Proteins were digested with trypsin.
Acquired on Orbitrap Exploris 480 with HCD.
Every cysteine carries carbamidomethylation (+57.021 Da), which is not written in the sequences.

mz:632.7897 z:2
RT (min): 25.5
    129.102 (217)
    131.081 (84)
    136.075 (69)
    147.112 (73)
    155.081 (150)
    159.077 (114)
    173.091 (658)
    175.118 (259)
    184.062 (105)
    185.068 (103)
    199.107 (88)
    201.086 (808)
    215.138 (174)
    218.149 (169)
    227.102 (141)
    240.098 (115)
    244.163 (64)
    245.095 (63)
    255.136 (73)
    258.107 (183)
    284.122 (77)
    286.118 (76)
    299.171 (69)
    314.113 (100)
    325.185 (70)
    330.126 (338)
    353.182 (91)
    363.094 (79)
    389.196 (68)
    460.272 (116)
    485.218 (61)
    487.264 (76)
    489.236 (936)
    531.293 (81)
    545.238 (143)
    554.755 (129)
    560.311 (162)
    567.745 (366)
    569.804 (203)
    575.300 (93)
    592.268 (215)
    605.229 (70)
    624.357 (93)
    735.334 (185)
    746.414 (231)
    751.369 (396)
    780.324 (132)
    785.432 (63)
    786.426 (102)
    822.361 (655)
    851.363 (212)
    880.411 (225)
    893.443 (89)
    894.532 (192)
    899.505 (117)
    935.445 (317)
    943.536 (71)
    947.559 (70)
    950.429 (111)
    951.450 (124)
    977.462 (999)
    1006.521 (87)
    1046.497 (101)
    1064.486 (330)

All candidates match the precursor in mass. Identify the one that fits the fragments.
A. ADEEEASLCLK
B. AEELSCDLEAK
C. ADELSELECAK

(B)
Compare the matched b and y ions: 1 for A, 10 for B and 2 for C.

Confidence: very strong
Marked peaks: 147.11 y_1 | 218.15 y_2 | 460.27 y_4 | 575.30 y_5 | 735.33 y_6 | 822.36 y_7 | 935.45 y_8 | 1064.49 y_9 | 201.09 b_2 | 330.13 b_3 | 129.10 y_1-H2O | 173.09 a_2 | 363.09 SCD internal